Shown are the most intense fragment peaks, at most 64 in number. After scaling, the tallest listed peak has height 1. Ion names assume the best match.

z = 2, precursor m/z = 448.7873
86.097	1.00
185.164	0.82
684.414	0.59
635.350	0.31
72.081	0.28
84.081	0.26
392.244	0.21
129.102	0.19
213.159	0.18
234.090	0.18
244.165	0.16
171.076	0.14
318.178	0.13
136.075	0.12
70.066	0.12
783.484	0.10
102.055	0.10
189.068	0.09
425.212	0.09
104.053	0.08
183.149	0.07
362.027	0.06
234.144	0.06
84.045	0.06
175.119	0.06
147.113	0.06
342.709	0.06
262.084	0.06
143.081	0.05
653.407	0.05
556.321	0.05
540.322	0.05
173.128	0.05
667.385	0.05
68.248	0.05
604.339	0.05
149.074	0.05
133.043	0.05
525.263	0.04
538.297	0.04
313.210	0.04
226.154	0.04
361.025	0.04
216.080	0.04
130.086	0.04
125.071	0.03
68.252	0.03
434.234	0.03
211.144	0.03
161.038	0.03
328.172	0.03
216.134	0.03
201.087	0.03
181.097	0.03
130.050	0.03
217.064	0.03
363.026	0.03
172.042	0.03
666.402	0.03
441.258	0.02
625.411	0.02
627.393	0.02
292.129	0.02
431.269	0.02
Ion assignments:
y1: 147.11
y2: 244.17
y5: 627.39
y6: 684.41
y6++: 342.71
y7: 783.48
y7++: 392.24
b2: 213.16
b5: 540.32
b6: 653.41
y1-H2O: 129.10
y1-NH3: 130.09
y2-H2O: 226.15
y6-NH3: 667.39
a2: 185.16
a6: 625.41
int LP-CO: 183.15
int LP: 211.14
int GNR: 328.17
int GNRL: 441.26
imm P: 70.07
imm V: 72.08
imm K-NH3: 84.08
imm L/I: 86.10
Candidate sequences:
* LVGNRLPK (confidence 99%)
PTMs: none; Chemical formula: C40H73N13O10; Monoisotopic mass: 895.5603 Da; Bond coverage: 6 of 7; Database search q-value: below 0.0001

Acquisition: The sample derives from Arabidopsis thaliana. Digestion: trypsin.